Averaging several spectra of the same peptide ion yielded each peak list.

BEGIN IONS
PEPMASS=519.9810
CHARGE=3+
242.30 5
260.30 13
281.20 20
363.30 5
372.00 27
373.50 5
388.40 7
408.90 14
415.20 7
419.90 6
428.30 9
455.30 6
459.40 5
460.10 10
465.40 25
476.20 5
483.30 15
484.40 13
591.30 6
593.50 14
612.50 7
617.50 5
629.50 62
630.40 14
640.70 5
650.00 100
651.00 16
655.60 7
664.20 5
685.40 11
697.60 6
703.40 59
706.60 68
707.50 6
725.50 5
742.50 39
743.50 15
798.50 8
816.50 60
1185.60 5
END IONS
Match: LM[Oxidation]ISELLLQQLLK - almost certain, 99%
Elemental formula: C71H128N16O20S
From protein: BAG family molecular chaperone regulator 1A (bag101, O60125)
Taxon: Schizosaccharomyces pombe
Identified fragments: b12^2 at 706.60 | y5 at 629.50 | b7 at 816.50 | b6 at 703.40 | y6 at 742.50 | y6^2 at 372.00 | b8^2 at 465.40 | y6 13C at 743.50 | y4-H2O at 483.30 | y5 13C at 630.40 | b7^2 at 408.90 | y2 at 260.30 | b6-H2O at 685.40 | y7^2 at 428.30 | b7-H2O at 798.50 | y5-NH3 at 612.50 | b12-H2O^2 at 697.60 | y6-NH3 at 725.50 | b10 at 1185.60 | y3 at 373.50

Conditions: Sampled organism(s): Schizosaccharomyces pombe. MS/MS fragmentation: CID. Expect fragment mass errors of up to 0.5 m/z.